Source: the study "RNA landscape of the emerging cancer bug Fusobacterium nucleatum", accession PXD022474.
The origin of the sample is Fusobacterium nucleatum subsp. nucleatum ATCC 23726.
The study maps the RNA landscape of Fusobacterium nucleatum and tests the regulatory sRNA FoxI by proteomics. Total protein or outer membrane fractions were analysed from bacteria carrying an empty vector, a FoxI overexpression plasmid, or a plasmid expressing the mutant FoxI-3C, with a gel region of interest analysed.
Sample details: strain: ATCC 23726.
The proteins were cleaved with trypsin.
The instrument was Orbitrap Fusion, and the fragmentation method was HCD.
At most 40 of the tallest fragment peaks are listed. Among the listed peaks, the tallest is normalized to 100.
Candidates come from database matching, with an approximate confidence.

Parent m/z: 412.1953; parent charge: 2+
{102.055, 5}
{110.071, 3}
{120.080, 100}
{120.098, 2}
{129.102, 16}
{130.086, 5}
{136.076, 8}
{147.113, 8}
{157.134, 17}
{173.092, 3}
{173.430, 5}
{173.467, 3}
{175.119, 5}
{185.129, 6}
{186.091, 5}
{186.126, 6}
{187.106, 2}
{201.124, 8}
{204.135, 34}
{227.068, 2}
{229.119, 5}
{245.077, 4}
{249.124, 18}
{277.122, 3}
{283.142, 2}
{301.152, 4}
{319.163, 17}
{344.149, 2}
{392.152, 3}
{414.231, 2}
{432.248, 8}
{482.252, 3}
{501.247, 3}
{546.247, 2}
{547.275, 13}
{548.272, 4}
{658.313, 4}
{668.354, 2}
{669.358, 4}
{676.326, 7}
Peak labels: 147.11 y1 +K; 204.14 y2 +G; 319.16 y3 +D; 432.25 y4 +L; 547.28 y5 +D; 676.33 y6 +E; 277.12 b2 +FE; 392.15 b3 +D; 129.10 y1-H2O; 130.09 y1-NH3; 186.13 y2-H2O; 187.11 y2-NH3; 301.15 y3-H2O; 414.23 y4-H2O; 658.31 y6-H2O; 249.12 a2; 201.12 int DL-CO; 227.07 int ED-H2O; 229.12 int DL; 245.08 int ED; 344.15 int DLD; 102.06 imm(E); 120.08 imm(F)
Matches:
- FEDLDGK	firm
Modifications: none; Monoisotopic mass: 822.3759 Da; Backbone bonds with an ion: 6 of 6; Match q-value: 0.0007; From protein: Phosphoglycerate kinase (pgk, Q8RFN7); Location: 119-125; Neutral mass: 822.376 Da